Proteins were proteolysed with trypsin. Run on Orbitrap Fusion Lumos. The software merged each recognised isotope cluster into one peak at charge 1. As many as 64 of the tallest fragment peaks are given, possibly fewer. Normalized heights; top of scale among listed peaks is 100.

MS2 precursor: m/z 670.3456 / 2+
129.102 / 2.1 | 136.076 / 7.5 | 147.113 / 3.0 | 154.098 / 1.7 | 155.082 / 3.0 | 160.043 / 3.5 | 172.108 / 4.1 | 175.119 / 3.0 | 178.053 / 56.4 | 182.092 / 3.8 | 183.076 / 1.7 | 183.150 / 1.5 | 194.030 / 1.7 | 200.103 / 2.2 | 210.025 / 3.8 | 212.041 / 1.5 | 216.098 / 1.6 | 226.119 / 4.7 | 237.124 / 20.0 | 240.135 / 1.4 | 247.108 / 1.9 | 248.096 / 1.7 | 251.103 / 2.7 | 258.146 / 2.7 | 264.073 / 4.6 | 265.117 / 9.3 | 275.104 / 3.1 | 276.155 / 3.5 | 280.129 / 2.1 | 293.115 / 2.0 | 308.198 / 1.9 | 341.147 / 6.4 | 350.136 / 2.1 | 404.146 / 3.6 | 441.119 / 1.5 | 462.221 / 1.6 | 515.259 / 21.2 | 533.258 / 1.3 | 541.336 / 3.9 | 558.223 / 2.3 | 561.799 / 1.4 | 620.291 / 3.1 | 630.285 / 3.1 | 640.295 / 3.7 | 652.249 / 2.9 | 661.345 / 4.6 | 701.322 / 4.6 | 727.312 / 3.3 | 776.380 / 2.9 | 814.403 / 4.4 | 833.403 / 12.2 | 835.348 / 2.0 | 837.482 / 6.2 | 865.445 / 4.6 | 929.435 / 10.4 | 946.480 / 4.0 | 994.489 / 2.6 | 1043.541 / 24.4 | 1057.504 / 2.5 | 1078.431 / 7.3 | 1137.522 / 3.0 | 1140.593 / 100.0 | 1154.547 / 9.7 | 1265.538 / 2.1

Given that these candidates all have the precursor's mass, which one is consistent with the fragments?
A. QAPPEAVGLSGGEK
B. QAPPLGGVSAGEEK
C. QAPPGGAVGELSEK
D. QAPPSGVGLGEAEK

Option B. Matched ions (b and y): 6 for A, 11 for B, 6 for C and 7 for D.

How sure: 0.99
Annotated peaks:
129.102 y1-H2O+
147.113 y1+
172.108 a2+
182.092 b2-H2O+
183.076 b2-NH3+
200.103 b2+
216.098 int(SAG)
258.146 y2-H2O+
276.155 y2+
280.129 b3-NH3+
308.198 int(PPL)
462.221 y4+
533.258 y5+
561.799 y12-H2O++
620.291 y6+
661.345 precursor-H2O++
776.380 y8+
833.403 y9+
946.480 y10+
1043.541 y11+
1140.593 y12+